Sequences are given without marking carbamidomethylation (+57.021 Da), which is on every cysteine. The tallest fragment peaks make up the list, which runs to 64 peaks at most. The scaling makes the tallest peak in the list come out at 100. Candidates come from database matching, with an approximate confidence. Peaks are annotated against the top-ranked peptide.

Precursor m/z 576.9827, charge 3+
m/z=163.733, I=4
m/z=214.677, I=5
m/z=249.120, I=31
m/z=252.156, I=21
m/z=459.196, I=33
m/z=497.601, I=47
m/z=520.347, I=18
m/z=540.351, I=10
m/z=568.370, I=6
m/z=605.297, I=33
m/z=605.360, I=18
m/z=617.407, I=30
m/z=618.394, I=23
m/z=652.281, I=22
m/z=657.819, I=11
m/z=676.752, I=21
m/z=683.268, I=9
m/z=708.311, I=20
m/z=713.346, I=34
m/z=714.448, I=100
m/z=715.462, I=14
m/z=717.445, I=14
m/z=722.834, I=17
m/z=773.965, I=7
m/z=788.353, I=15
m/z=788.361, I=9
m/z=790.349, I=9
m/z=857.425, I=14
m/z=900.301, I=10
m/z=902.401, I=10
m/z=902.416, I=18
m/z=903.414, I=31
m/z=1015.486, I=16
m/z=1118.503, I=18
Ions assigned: 459.196 -> b4, 520.347 -> y4, 605.297 -> b11(2+), 617.407 -> y5, 714.448 -> y6, 788.361 -> b7, 902.401 -> b8, 1015.486 -> b9
Shortlist:
1. GYHTSLENLPPILFK (90%)
Chemical formula: C82H125N19O22; Theoretical neutral mass: 1727.9247 Da; Error: +0.9 ppm; Matched intensity: 36%; Measured neutral mass: 1727.926 Da

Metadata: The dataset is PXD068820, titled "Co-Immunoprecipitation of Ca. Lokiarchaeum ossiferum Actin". The specimen is from Candidatus Lokiarchaeum ossiferum. Experimental condition: material: formaldehyde-crosslinked cell lysate; treatment: IgG beads (control); extract: immunoprecipitation, on-bead digest. Protein cleavage by trypsin. Instrument: timsTOF HT.